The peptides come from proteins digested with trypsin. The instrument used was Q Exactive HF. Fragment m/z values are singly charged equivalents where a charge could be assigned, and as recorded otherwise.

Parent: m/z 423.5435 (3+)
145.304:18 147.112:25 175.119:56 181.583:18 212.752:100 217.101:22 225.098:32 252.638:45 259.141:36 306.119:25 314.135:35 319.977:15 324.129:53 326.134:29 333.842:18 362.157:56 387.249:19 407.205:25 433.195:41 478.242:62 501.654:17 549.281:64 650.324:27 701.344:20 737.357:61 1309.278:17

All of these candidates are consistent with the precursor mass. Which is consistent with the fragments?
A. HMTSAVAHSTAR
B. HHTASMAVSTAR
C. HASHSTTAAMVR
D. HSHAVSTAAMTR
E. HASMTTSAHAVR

D, peptide HSHAVSTAAMTR.

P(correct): 0.99
Explained peaks: 175.119 [y1], 181.583 [b3++], 217.101 [b4++], 225.098 [b2], 259.141 [y2-NH3], 362.157 [b3], 407.205 [y3], 433.195 [b4], 478.242 [y4], 549.281 [y5], 650.324 [y6], 737.357 [y7]